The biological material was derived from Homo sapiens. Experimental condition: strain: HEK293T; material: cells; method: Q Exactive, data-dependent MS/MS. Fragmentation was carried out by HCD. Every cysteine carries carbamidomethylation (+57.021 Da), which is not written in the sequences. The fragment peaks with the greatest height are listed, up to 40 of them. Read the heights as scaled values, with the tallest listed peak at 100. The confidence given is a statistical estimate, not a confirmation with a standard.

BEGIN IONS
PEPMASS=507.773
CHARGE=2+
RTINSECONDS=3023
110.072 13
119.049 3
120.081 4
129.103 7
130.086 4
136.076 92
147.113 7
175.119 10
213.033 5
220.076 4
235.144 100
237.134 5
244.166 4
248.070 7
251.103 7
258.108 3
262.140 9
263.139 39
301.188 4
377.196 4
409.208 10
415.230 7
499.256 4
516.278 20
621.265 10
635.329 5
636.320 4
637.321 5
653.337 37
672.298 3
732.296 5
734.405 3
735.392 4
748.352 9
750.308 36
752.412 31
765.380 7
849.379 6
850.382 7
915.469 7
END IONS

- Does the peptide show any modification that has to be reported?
  No, there is none to report.

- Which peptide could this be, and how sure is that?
  1. VYVHTNGPK 0.99

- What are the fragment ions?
  y1 147.11
y2 244.17
y3 301.19
y4 415.23
y5 516.28
y6 653.34
y7 752.41
y8 915.47
b2 263.14
y1-H2O 129.10
y1-NH3 130.09
y6-H2O 635.33
a2 235.14
prec-NH3²⁺ 499.26
VH internal 237.13
immonium H 110.07
immonium Y 136.08
Likely co-fragmented peptide: YVEDEMAR [z=2] - y1 175.12, y3 377.20, y5 621.27, y6 750.31, y7 849.38